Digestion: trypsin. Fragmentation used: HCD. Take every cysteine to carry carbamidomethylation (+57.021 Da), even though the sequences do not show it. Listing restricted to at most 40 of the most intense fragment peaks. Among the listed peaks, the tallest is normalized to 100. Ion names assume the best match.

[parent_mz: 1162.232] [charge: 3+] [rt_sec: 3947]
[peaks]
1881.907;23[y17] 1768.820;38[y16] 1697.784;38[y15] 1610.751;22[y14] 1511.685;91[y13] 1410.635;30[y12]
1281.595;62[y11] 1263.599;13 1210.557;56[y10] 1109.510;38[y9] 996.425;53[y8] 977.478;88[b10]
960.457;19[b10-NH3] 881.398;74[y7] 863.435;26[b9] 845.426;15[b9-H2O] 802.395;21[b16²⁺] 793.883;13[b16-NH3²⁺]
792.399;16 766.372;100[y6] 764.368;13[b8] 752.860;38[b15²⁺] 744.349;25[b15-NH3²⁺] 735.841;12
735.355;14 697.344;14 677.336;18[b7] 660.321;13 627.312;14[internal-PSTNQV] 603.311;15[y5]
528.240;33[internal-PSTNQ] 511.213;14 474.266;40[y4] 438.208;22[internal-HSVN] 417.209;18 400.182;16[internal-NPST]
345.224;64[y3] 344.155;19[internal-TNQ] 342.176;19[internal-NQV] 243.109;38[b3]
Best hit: ANGPTVHSVNPSTNQVIASVTEATLDDYEEGLR
Certainty: confident
Mods: none | Chemical formula: C147H234N42O56 | Theoretical neutral mass: 3483.6754 Da | Intensity explained: 91% | Cleavages seen: 21 of 32 | Observed mass: 3483.674 Da